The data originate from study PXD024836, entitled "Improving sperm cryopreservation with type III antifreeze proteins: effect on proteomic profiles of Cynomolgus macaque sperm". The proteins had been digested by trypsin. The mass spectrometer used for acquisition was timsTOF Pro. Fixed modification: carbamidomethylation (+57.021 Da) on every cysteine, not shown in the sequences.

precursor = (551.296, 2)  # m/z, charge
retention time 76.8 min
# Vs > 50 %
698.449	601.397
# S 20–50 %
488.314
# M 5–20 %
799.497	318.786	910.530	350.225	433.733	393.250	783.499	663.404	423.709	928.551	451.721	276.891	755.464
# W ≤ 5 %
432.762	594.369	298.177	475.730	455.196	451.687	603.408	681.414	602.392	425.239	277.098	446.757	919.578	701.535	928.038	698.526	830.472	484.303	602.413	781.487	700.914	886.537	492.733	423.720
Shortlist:
1) (ac)-METPLSLLR | 99%
Modified residues: acetylation on the N-terminus | Elemental formula: C48H84N12O15S | Order not fixed by the main ion series: M1-E2, S6-R9
Ions assigned:
y4+ 488.314
y5+ 601.397
y6+ 698.449
y7-H2O+ 781.487
y7+ 799.497
y8-H2O+ 910.530